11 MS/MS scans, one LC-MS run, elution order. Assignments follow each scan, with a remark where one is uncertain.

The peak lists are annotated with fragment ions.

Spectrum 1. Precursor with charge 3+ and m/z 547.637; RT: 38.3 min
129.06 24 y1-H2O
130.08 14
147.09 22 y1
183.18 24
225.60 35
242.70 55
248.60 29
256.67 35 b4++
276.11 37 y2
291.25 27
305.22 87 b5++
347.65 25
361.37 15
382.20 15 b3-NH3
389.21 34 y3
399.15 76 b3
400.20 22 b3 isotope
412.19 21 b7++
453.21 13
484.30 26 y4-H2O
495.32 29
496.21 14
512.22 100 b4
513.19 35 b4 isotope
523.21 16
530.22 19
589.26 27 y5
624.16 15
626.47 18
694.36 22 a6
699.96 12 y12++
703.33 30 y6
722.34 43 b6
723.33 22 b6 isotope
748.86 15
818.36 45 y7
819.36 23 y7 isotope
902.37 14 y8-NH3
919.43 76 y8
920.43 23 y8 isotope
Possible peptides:
1. NQRIPLTDNSLIEK (near certain, 99%)
Elemental formula: C70H121N21O24; Order not shown by the fragments: N1-Q2, S10-L11

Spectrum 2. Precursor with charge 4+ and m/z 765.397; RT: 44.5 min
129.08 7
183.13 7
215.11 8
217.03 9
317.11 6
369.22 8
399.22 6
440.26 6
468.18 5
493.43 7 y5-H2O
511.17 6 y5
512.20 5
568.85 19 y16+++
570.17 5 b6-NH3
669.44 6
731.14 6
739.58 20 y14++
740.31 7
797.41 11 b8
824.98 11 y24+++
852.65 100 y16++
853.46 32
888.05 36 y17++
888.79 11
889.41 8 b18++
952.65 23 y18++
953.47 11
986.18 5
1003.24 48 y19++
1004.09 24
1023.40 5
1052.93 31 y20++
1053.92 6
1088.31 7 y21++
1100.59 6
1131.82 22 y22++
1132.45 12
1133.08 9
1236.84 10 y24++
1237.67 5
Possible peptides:
1. TSQAQAPISAVTEAPEPVHTGGVYRPPAAR (very likely, 90%)
Elemental formula: C133H212N40O43; Order not shown by the fragments: T1-A6, P7-I8, P15-E16, P17-V18, H19-R25, P26-R30

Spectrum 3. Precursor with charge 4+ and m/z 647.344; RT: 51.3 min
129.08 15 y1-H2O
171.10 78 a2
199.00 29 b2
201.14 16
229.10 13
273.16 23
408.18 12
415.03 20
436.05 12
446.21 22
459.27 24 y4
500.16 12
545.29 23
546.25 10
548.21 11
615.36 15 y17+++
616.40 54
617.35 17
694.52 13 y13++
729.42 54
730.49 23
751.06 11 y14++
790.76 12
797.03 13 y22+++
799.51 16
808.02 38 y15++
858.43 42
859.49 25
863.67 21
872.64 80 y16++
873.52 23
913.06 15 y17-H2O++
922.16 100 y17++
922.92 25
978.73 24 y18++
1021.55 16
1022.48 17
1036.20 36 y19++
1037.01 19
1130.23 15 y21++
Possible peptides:
1. VVEGMDIVENLDRLGSQSGKPSKK (very likely, 90%)
Elemental formula: C109H188N32O38S; Order not shown by the fragments: G4-M5, D12-K20, P21-K24

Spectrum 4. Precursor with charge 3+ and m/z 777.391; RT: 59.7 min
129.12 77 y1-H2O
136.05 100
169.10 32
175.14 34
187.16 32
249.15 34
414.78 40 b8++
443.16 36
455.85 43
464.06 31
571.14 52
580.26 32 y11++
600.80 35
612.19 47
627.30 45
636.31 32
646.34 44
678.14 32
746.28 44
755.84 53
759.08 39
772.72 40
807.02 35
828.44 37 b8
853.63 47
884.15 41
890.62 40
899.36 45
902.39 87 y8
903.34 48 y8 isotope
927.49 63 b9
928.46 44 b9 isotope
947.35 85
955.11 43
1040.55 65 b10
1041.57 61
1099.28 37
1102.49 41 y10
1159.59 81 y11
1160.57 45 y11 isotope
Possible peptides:
1. SNSQGRVVVLMGSISDLAHCEK (very likely, 90%)
Elemental formula: C96H164N30O33S2; Order not shown by the fragments: S1-V8, S13-I14, S15-K22

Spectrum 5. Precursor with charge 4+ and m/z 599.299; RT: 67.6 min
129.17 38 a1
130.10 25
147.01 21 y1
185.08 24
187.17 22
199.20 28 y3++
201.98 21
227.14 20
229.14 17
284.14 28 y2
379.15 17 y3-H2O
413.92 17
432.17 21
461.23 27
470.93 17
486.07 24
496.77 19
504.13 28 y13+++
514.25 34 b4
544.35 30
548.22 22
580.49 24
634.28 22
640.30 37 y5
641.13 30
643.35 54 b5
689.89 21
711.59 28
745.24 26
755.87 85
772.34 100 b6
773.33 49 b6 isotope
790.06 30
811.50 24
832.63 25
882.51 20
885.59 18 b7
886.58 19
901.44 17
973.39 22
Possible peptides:
1. RFPIEEIPEDEQEAAGWLHK (very likely, 90%)
Elemental formula: C108H160N28O34; Order not shown by the fragments: R1-I4, P8-A15, G16-W17

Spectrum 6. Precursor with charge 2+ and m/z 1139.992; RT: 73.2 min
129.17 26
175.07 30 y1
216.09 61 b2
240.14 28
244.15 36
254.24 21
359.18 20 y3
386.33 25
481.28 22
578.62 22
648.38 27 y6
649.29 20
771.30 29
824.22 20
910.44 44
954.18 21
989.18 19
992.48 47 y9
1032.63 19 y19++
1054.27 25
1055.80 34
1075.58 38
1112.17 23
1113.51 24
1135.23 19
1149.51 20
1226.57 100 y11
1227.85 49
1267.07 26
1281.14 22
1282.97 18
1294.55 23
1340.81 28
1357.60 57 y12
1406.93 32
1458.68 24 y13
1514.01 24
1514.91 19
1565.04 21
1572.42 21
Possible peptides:
1. SQMGSSDQTMSFTNEAMSALR (very likely, 90%)
Elemental formula: C90H147N27O36S3; Order not shown by the fragments: S1-Q2, M3-Q8, S11-F12, T13-E15, A16-S18, A19-L20

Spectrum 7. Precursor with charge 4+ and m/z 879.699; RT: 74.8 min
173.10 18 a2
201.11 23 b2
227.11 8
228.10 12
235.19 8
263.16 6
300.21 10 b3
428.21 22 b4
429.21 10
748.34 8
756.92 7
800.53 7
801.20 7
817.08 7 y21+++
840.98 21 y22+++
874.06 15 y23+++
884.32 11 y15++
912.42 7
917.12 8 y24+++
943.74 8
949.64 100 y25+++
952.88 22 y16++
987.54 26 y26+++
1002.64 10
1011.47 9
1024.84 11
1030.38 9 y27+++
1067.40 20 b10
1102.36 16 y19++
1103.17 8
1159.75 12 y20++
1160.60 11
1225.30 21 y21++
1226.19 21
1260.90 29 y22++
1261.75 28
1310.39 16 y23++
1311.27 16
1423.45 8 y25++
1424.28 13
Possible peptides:
1. SLVQENPEVAMDSIVHMTQHISPTQRAEIVR (very likely, 90%)
Elemental formula: C149H247N45O49S2; Order not shown by the fragments: S1-L2, S13-V15, M17-R31

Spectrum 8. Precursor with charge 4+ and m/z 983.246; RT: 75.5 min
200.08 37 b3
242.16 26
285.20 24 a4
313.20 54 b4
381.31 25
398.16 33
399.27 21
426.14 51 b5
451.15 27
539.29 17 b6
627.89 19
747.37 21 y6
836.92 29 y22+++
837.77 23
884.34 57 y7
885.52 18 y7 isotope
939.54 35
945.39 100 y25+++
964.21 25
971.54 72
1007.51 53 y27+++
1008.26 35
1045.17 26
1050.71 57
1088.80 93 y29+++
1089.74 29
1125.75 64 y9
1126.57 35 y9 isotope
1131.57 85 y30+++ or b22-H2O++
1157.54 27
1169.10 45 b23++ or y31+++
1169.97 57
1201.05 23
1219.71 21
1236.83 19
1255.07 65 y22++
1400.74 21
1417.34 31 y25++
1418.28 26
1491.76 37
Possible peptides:
1. GAALLLQDEGEPIDTREPLSSSGPNEQQIHLQSMLR (very likely, 90%)
Elemental formula: C166H273N49O59S; Order not shown by the fragments: G1-A3, D8-E9, G10-E11, P12-D14, T15-Q27, Q28-I29, L31-R36

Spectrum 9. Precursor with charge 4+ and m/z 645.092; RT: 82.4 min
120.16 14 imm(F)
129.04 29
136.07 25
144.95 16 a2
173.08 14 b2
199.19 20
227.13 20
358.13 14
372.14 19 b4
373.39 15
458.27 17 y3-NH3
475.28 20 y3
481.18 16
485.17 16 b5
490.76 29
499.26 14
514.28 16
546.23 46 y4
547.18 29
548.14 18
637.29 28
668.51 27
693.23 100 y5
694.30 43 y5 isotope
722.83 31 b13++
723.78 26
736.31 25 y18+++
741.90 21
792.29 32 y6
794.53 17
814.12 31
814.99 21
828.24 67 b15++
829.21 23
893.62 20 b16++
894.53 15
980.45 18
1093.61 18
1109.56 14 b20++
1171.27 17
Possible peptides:
1. TAQAIKDFNREGLPLMVFANWR (near certain, 99%)
Elemental formula: C117H181N33O31S; Order not shown by the fragments: T1-A2, Q3-A4, K6-L13, P14-L15, W21-R22

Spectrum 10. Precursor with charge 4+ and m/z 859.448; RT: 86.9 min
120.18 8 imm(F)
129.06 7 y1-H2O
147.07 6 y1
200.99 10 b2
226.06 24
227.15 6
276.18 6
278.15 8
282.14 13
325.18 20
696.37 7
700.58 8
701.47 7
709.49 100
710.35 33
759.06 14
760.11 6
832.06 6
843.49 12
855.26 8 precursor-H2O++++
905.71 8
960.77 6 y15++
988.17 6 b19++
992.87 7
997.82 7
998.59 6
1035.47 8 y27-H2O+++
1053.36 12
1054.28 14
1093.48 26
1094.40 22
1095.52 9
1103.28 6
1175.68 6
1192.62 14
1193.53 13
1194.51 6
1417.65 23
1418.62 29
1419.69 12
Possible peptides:
1. SLLILQASAVIYTAAQFSPAKTYEDWWAYK (toss-up, 60%)
2. anything else (toss-up, 40%)

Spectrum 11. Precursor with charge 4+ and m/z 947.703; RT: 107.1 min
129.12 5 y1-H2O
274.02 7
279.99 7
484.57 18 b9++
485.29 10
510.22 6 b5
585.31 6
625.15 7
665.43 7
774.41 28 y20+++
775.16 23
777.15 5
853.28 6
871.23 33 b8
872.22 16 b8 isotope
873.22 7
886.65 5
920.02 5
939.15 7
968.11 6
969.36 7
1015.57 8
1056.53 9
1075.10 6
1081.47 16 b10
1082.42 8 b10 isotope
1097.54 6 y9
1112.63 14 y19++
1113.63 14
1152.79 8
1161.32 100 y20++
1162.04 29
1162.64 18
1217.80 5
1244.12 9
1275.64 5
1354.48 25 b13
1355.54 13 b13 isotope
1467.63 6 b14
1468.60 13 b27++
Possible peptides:
1. HGSVEMDDPLSADLPPEEVLSETEIDEGFKNLFK (very likely, 90%)
Elemental formula: C166H255N39O60S; Order not shown by the fragments: H1-E5, M6-D8, S11-D13, P16-I25, D26-E27, G28-K34

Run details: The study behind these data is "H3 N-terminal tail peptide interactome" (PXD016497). The specimen is from Xenopus laevis. Conditions of this sample: material: egg extract; extract: biotinylated H3.3 N-terminal tail peptide pull-down, streptavidin beads. The proteins had been digested by trypsin. Instrument: Orbitrap Fusion (fragmentation by HCD). Fragment tolerance: 0.5 m/z.